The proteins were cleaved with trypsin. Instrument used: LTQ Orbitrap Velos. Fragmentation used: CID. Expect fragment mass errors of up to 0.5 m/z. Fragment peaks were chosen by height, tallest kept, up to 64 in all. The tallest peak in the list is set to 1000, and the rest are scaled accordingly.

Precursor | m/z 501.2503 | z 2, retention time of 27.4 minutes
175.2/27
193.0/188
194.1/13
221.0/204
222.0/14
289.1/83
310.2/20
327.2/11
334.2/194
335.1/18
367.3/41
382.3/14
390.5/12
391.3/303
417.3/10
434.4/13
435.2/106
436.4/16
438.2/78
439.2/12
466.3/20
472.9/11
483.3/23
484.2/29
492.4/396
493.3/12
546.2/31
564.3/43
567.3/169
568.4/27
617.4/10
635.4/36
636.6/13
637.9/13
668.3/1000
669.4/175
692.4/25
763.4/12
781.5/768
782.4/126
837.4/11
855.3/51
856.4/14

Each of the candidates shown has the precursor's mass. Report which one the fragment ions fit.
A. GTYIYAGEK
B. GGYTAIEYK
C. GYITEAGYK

Choice C, GYITEAGYK. The counts of b and y ions that match are 5 for A, 5 for B and 15 for C.

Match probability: 99%
Fragment ions: a2 = 193.0; b2 = 221.0; y2 = 310.2; b3 = 334.2; y3 = 367.3; y7++ = 391.3; b4 = 435.2; b4 isotope = 436.4; y4 = 438.2; y4 isotope = 439.2; precursor-H2O++ = 492.4; b5-H2O = 546.2; b5 = 564.3; y5 = 567.3; y5 isotope = 568.4; b6 = 635.4; y6 = 668.3; y6 isotope = 669.4; b7 = 692.4; y7 = 781.5; y7 isotope = 782.4; b8 = 855.3; b8 isotope = 856.4